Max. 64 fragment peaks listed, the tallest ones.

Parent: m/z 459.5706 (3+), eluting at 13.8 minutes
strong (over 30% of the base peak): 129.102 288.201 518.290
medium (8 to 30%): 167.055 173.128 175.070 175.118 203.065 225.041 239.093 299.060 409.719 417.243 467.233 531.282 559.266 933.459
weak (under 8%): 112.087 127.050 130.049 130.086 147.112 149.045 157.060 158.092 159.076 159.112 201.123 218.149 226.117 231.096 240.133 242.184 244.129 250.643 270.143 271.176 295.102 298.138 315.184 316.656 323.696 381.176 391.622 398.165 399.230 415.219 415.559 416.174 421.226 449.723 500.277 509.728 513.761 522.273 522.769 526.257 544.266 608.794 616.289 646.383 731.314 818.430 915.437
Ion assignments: y1 175.118; y2 288.201; y3 417.243; y4 518.290; y5 646.383; y5++ 323.696; y7 818.430; y7++ 409.719; y8 933.459; y8++ 467.233; y9++ 531.282; y11+++ 421.226; b2 203.065; b5 559.266; b6 616.289; b7 731.314; y1-NH3 158.092; y2-NH3 271.176; y3-H2O 399.230; y4-H2O 500.277; y4-H2O++ 250.643; y5-NH3++ 315.184; y9-H2O++ 522.273; y9-NH3++ 522.769; b3-H2O 298.138; a2 175.070; internal SL-CO 173.128; internal SL 201.123; internal TE 231.096; internal LK 242.184; internal KN(+0.98) 244.129; internal KN(+0.98)GD 416.174; imm R-NH3 112.087
Peptide candidates:
1) DSLKN(+0.98)GDKTEIR, probability 99%
PTMs: deamidation on N5
Precursor error: -3.2 ppm
Protein: Integration host factor (IHF), DNA-binding protein, beta subunit (ihfB, A0A0K2G866)
Position in protein: 35-46
Taxon: Nitrospira moscoviensis
Observed mass: 1375.690 Da

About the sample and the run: Organism of origin: Nitrospira moscoviensis. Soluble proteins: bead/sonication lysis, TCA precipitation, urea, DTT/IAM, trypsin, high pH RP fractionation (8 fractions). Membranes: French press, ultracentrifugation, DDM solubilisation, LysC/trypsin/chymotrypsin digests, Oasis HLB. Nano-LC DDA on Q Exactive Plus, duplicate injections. The sample: run type: fraction series; strain: M-1; genome: NZ_CP011801.1; material: cells; medium: NOB mineral salts medium with nitrite; setting: membrane bioreactor, steady state; extract: soluble protein fraction, high pH reversed-phase fractionated; fraction: high pH fraction 1. Proteins were subjected to digestion with trypsin.